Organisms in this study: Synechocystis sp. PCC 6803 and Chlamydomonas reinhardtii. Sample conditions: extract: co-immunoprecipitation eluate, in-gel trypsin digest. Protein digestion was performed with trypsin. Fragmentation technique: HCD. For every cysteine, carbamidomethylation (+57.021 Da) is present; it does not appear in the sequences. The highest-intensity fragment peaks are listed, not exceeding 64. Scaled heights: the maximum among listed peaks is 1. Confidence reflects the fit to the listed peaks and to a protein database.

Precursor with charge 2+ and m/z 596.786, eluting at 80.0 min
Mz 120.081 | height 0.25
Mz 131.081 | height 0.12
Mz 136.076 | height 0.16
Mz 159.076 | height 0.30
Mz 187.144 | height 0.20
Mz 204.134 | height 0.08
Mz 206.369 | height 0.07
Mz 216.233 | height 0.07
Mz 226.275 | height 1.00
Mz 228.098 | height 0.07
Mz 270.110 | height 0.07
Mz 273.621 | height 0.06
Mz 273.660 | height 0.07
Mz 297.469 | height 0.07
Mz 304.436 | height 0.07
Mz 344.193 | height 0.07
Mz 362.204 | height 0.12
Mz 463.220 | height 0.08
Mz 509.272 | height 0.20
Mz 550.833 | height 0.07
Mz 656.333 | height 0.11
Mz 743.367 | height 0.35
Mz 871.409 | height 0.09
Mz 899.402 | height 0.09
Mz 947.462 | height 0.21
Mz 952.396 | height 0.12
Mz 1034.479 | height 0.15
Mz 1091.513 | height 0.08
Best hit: TGSGFSFFGTGK
Confidence: secure
Competing matches: none
Mods: none; Theoretical neutral mass: 1191.5560 Da; Matched intensity: 45%; Cleavages seen: 8 of 11; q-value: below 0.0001; Source protein: Uncharacterized protein (CHLRE_02g081250v5, A0A2K3E0L8); Location: 477-488; Protein's organism: Chlamydomonas reinhardtii; Measured neutral mass: 1191.557 Da; Stretches of unproven order: G4-F5, G9-T10, G11-K12
Peak assignments:
120.081	immonium F
131.081	a2
159.076	b2
204.134	y2
228.098	b3-H2O
344.193	y4-H2O
362.204	y4
509.272	y5
656.333	y6
743.367	y7
947.462	y9
1091.513	y11